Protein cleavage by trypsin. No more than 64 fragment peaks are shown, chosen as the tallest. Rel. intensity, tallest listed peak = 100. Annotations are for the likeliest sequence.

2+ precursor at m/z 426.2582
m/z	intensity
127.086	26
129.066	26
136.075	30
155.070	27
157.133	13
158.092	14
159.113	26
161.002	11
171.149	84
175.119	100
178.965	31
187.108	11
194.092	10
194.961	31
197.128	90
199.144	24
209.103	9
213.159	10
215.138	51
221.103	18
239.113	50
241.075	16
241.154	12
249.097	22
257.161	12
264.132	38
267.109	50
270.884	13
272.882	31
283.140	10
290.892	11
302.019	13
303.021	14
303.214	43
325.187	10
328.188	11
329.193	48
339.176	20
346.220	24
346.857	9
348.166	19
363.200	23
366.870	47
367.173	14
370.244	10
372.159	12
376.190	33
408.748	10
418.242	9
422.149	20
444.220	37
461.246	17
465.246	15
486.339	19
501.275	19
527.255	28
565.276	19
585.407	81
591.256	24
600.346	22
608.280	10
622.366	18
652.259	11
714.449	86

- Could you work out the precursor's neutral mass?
  The m/z less the proton mass (1.00728), all multiplied by 2, is 850.502 Da.

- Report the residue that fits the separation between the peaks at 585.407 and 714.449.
  A gap of 129.042 fits glutamate (E), residue mass 129.043.

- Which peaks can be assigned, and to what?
  y1 +R 175.119, y4 +VLV 486.339, y5 +V 585.407, y6 +E 714.449, b2 +HE 267.109, b4 +VV 465.246, y1-NH3 158.092, y2-NH3 257.161, y3-NH3 370.244, b2-H2O 249.097, b3-H2O 348.166, a2 239.113, internal EVV 328.188

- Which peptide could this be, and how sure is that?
  HEVVLVR (almost certain, 99%)

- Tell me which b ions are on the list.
  b2 and b4.